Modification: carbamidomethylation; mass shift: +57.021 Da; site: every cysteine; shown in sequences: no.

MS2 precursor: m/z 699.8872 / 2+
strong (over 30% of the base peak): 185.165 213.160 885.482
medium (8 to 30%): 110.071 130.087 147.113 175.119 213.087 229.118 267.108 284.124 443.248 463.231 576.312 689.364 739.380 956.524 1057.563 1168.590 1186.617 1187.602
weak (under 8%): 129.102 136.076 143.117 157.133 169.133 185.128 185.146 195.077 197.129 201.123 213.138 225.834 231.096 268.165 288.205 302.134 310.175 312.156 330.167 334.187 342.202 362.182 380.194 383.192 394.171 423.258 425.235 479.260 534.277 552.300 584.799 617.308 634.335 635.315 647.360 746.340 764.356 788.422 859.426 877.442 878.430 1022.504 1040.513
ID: IVETAPVHELYK (prob. 99%)
Modifications: none
Monoisotopic mass: 1397.7555 Da
Mass error: +3.1 ppm
Backbone bonds with an ion: 10 of 11
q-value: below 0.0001
Peak assignments: 185.165 = a2; 213.160 = b2; 885.482 = y7; 1186.617 = y10; 576.312 = int. PVHEL; 689.364 = y5; 463.231 = int. PVHE; 956.524 = y8; 443.248 = b4; 1057.563 = y9; 229.118 = int. VE; 739.380 = int. PVHELY; 213.087 = int. ET-H2O; 110.071 = H immonium; 284.124 = int. ETA-H2O; 267.108 = int. HE; 147.113 = y1; 130.087 = y1-NH3; 1168.590 = y10-H2O; 312.156 = int. VET-H2O; 129.102 = y1-H2O; 584.799 = y10-H2O 2+; 552.300 = y4; 342.202 = b3; 310.175 = y2; 201.123 = int. VE-CO; 423.258 = y3; 380.194 = int. HEL; 334.187 = int. PVH; 425.235 = b4-H2O; 362.182 = int. HEL-H2O; 136.076 = Y immonium; 169.133 = int. PV-CO; 197.129 = int. PV; 330.167 = int. VET; 268.165 = int. APV; 231.096 = int. ET; 479.260 = int. VHEL; 634.335 = y11-H2O 2+; 788.422 = y6; 302.134 = int. ETA

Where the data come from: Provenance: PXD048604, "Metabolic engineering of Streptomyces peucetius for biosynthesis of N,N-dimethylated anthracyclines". The sample derives from Streptomyces peucetius subsp. caesius. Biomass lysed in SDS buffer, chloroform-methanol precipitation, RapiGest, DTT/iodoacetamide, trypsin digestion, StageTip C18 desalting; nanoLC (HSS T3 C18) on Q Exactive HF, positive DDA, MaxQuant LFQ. The enzyme used for digestion was trypsin. The measurements used Q Exactive HF as the mass spectrometer and HCD for fragmentation.